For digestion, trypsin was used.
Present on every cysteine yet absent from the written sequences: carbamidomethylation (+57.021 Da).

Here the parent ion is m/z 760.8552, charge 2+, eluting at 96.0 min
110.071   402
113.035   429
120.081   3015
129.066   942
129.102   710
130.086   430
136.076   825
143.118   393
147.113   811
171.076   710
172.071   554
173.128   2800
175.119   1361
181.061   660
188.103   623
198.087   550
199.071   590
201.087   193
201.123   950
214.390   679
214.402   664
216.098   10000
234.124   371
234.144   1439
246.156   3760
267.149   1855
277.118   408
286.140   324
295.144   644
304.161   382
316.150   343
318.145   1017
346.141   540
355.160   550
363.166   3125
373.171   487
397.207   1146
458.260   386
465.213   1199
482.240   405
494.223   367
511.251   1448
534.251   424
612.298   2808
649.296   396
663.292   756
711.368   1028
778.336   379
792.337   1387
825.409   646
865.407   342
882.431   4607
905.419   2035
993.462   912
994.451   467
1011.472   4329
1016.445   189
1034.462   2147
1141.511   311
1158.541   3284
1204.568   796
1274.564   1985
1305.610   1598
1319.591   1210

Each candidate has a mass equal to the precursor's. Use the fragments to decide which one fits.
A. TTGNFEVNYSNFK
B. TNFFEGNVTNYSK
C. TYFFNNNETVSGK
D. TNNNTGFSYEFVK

Selected: B, TNFFEGNVTNYSK. Number of matched b and y ions: 1 for A, 13 for B, 1 for C and 3 for D.

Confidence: 0.99
Peak labels: b2+ 216.098; y8+ 882.431; y9+ 1011.472; y10+ 1158.541; b3+ 363.166; imm(F) 120.081; y5+ 612.298; internal VT-CO 173.128; internal FF-CO 267.149; y11+ 1305.610; y4+ 511.251; y2+ 234.144; b7-H2O+ 792.337; y3+ 397.207; y6+ 711.368; internal VT 201.123; y9-H2O+ 993.462; imm(Y) 136.076; y1+ 147.113; y1-H2O+ 129.102; y7+ 825.409; internal FF 295.144; a2+ 188.103; b2-NH3+ 199.071; internal GN 172.071; b2-H2O+ 198.087; b3-NH3+ 346.141; y9-NH3+ 994.451; y1-NH3+ 130.086; internal FE 277.118; y4-NH3+ 494.223; y8-NH3+ 865.407; y10-NH3+ 1141.511